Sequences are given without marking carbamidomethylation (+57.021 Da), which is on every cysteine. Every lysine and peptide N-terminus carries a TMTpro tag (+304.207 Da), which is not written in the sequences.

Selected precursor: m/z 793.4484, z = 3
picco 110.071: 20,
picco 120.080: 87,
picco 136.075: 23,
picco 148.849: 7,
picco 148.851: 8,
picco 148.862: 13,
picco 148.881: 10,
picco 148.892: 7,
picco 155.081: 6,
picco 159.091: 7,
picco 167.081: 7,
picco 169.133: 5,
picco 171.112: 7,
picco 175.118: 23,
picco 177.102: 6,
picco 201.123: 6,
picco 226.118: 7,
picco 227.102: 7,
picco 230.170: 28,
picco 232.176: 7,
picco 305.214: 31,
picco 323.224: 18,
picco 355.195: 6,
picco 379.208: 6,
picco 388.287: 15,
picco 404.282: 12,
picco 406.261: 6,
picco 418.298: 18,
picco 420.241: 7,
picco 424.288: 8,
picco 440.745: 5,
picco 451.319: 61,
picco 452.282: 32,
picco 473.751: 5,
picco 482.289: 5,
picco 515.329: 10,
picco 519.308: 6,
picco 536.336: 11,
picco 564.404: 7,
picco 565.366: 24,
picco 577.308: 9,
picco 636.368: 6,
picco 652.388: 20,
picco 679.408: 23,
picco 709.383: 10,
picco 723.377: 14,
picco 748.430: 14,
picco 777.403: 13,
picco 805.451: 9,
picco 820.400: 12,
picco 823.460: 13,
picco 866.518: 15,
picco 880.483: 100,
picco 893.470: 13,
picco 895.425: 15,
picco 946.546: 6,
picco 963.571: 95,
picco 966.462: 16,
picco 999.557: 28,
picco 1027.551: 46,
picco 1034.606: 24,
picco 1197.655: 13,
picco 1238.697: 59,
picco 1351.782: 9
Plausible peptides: {"FLNSGGFIGFAPTIHQIVR": "secure"}
Modifications: only the fixed ones
Monoisotopic mass: 2377.3231 Da
Error: +0.1 ppm
Bonds covered: 14 of 18
Source protein: Multifunctional procollagen lysine hydroxylase and glycosyltransferase LH3 (Plod3, Q9R0E1)
Location: 166-184
Precursor neutral mass: 2377.323 Da
Fragment matches: y1 +R (175.118); y4 +QIV (515.329); y5 +H (652.388); y7 +TI (866.518); y8 +P (963.571); y8(2+) (482.289); y9 +A (1034.606); y11 +GF (1238.697); y12 +I (1351.782); b1 +F (452.282); b2 +L (565.366); b3 +N (679.408); b5 +SG (823.460); b6 +G (880.483); b7 +F (1027.551); b9 +IG (1197.655); y8-17 (946.546); b4-18 (748.430); b5-18 (805.451); a1 (424.288); a7 (999.557); IG internal (171.112); IHQ internal (379.208); PTIHQ internal (577.308); imm. H (110.071); imm. F (120.080); whole tag (305.214)

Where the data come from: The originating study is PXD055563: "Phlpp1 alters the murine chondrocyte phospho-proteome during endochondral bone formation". Organism of origin: Mus musculus. Sample details: material: chondrocytes; extract: total protein (unenriched); fraction: 02. The digesting enzyme was trypsin. These spectra were measured on Orbitrap Fusion Lumos.